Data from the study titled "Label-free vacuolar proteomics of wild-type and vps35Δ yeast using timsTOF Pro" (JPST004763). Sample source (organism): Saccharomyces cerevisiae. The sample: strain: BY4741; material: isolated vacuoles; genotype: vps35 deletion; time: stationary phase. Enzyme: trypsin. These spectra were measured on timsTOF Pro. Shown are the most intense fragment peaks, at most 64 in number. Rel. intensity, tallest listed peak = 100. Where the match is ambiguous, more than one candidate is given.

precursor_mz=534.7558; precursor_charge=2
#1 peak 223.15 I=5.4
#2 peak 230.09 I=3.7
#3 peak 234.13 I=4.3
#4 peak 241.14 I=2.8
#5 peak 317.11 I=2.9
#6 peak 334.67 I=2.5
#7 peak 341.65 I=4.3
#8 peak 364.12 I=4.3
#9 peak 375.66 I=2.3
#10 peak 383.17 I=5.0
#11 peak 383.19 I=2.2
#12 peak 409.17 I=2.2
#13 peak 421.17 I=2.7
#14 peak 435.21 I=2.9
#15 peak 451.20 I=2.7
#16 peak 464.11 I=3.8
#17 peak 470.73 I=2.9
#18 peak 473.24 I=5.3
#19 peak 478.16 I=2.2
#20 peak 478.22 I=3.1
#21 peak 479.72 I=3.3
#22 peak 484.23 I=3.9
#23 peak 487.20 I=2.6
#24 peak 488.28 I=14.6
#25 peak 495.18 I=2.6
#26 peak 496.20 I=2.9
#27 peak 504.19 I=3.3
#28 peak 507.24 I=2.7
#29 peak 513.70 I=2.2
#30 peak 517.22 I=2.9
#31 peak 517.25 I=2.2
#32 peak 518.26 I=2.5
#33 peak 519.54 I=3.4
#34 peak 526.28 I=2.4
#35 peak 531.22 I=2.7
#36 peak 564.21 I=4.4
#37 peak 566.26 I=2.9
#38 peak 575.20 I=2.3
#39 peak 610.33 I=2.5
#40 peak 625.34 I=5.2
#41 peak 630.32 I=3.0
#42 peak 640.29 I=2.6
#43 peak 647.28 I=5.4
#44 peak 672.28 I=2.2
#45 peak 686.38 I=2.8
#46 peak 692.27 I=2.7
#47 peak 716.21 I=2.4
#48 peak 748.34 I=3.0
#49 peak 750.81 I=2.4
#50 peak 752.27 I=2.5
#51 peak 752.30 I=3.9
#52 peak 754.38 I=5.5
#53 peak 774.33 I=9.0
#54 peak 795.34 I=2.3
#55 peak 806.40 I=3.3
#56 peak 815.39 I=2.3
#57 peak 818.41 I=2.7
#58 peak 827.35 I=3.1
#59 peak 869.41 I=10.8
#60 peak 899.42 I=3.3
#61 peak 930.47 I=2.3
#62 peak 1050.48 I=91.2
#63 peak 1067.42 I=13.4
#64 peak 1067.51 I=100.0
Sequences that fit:
* QADEHLAER - high
Formula: C43H69N15O17 | Bonds covered: 5 of 8 | From protein: Probable alcohol acetyltransferase (IMO32, P53219) | Residues: 211-219 | Neutral mass: 1067.497 Da
Marked peaks:
#1 peak 223.15 I=5.4 "unassigned"
#2 peak 230.09 I=3.7 "unassigned"
#3 peak 234.13 I=4.3 "unassigned"
#4 peak 241.14 I=2.8 "unassigned"
#5 peak 317.11 I=2.9 "unassigned"
#6 peak 334.67 I=2.5 "unassigned"
#7 peak 341.65 I=4.3 "unassigned"
#8 peak 364.12 I=4.3 "unassigned"
#9 peak 375.66 I=2.3 "unassigned"
#10 peak 383.17 I=5.0 "unassigned"
#11 peak 383.19 I=2.2 "unassigned"
#12 peak 409.17 I=2.2 "unassigned"
#13 peak 421.17 I=2.7 "unassigned"
#14 peak 435.21 I=2.9 "y7^2+"
#15 peak 451.20 I=2.7 "unassigned"
#16 peak 464.11 I=3.8 "unassigned"
#17 peak 470.73 I=2.9 "y8^2+"
#18 peak 473.24 I=5.3 "unassigned"
#19 peak 478.16 I=2.2 "unassigned"
#20 peak 478.22 I=3.1 "unassigned"
#21 peak 479.72 I=3.3 "unassigned"
#22 peak 484.23 I=3.9 "unassigned"
#23 peak 487.20 I=2.6 "unassigned"
#24 peak 488.28 I=14.6 "y4"
#25 peak 495.18 I=2.6 "unassigned"
#26 peak 496.20 I=2.9 "unassigned"
#27 peak 504.19 I=3.3 "unassigned"
#28 peak 507.24 I=2.7 "unassigned"
#29 peak 513.70 I=2.2 "unassigned"
#30 peak 517.22 I=2.9 "unassigned"
#31 peak 517.25 I=2.2 "unassigned"
#32 peak 518.26 I=2.5 "unassigned"
#33 peak 519.54 I=3.4 "unassigned"
#34 peak 526.28 I=2.4 "unassigned"
#35 peak 531.22 I=2.7 "unassigned"
#36 peak 564.21 I=4.4 "b5-NH3"
#37 peak 566.26 I=2.9 "unassigned"
#38 peak 575.20 I=2.3 "unassigned"
#39 peak 610.33 I=2.5 "unassigned"
#40 peak 625.34 I=5.2 "y5"
#41 peak 630.32 I=3.0 "unassigned"
#42 peak 640.29 I=2.6 "unassigned"
#43 peak 647.28 I=5.4 "unassigned"
#44 peak 672.28 I=2.2 "unassigned"
#45 peak 686.38 I=2.8 "unassigned"
#46 peak 692.27 I=2.7 "unassigned"
#47 peak 716.21 I=2.4 "unassigned"
#48 peak 748.34 I=3.0 "unassigned"
#49 peak 750.81 I=2.4 "unassigned"
#50 peak 752.27 I=2.5 "unassigned"
#51 peak 752.30 I=3.9 "unassigned"
#52 peak 754.38 I=5.5 "y6"
#53 peak 774.33 I=9.0 "unassigned"
#54 peak 795.34 I=2.3 "unassigned"
#55 peak 806.40 I=3.3 "unassigned"
#56 peak 815.39 I=2.3 "unassigned"
#57 peak 818.41 I=2.7 "unassigned"
#58 peak 827.35 I=3.1 "unassigned"
#59 peak 869.41 I=10.8 "y7"
#60 peak 899.42 I=3.3 "unassigned"
#61 peak 930.47 I=2.3 "unassigned"
#62 peak 1050.48 I=91.2 "unassigned"
#63 peak 1067.42 I=13.4 "unassigned"
#64 peak 1067.51 I=100.0 "unassigned"